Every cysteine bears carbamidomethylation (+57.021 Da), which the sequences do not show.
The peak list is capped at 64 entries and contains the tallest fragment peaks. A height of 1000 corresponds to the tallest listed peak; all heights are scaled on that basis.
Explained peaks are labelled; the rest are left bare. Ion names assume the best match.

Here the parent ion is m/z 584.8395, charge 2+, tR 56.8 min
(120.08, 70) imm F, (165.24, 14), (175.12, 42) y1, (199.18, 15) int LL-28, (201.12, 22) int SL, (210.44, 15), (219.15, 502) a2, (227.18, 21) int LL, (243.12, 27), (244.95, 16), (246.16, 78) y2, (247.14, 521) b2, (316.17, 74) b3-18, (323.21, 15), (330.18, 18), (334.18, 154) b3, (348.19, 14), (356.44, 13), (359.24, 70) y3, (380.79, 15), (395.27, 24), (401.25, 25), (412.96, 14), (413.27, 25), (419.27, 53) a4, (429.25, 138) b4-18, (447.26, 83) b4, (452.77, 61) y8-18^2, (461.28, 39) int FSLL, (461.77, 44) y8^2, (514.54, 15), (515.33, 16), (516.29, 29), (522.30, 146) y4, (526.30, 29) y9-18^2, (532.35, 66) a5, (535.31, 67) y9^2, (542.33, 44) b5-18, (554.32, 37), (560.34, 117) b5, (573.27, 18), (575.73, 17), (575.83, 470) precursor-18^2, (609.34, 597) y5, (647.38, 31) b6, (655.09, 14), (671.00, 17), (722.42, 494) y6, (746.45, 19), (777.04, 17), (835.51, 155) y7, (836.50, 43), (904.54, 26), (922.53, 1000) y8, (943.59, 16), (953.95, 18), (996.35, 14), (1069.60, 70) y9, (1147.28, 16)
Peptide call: VFSLLSYLAR (very high)
PTMs: none; Formula: C56H89N13O14; Mass error: -0.6 ppm; Backbone bonds with an ion: 9 of 9; Order not shown by the fragments: none

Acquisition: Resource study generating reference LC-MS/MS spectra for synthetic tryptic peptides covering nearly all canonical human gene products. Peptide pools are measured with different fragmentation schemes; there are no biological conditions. MS/MS fragmentation: HCD. No biological sample was used; the peptides were synthesised.